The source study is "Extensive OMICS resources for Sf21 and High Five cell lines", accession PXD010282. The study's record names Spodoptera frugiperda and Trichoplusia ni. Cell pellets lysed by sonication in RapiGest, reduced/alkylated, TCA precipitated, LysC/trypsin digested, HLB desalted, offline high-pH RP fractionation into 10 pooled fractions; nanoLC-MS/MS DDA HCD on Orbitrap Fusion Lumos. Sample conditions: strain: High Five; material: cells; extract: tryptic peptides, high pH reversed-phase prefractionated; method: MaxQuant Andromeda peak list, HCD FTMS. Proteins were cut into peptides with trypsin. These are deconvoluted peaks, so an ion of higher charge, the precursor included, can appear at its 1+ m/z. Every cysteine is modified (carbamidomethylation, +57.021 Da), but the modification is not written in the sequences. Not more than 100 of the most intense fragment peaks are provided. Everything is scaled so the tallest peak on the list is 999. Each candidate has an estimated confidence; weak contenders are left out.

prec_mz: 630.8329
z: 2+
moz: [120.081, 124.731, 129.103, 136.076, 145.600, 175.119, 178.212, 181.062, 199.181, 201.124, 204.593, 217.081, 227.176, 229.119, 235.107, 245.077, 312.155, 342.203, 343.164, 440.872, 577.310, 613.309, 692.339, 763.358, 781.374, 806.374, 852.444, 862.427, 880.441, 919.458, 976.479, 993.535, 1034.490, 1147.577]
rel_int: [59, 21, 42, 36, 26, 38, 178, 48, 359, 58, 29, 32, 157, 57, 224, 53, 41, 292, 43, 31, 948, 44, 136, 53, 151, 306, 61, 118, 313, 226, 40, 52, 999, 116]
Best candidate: ILDLNDPASFR
Reliability: very high
Mods: none
Elemental formula: C56H89N15O18
Calculated mass: 1259.6510 Da
Precursor mass error: +0.2 ppm
Bond coverage: 8 of 10
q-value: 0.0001
Species: Trichoplusia ni
Peak labels:
ion	m/z
y9	1034.49
y5	577.31
a2	199.18
y7	806.37
b3	342.20
y8	919.46
int SF	235.11
b2	227.18
y6	692.34
y10	1147.58
b8	852.44
Imm-F	120.08
int LD-CO	201.12
int LD	229.12
int DLN	343.16
y1	175.12